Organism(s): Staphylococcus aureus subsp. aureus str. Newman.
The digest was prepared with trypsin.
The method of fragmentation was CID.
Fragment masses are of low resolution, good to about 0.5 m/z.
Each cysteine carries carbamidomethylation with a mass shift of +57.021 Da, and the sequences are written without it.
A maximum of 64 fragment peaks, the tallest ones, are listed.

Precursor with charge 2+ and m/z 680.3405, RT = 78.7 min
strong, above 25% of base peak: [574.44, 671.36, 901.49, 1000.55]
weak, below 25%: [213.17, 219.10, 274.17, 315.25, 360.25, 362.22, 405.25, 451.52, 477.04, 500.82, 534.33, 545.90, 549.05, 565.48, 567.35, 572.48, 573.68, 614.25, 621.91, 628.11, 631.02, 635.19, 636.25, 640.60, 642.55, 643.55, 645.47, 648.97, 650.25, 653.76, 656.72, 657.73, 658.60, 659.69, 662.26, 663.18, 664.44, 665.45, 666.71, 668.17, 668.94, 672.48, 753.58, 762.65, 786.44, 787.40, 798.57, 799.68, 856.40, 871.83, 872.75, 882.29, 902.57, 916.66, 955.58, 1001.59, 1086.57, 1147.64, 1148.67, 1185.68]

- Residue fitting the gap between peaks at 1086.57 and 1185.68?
  With a residue mass of 99.07, valine (V) matches the gap of 99.11.

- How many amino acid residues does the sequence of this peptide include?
  11 amino acid residues.

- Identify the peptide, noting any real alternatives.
  VLFVDDHEMVR (99%)

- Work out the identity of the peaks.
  [(274.17, "y2"), (405.25, "y3"), (534.33, "y4"), (786.44, "y6"), (901.49, "y7"), (1000.55, "y8"), (500.82, "y8++"), (1147.64, "y9"), (631.02, "y10++"), (213.17, "b2"), (360.25, "b3"), (574.44, "b5"), (955.58, "b8"), (1086.57, "b9"), (1185.68, "b10"), (787.40, "y6 13C"), (902.57, "y7 13C"), (1001.59, "y8 13C"), (1148.67, "y9 13C")]

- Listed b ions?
  b2, b3, b5, b8, b9 and b10.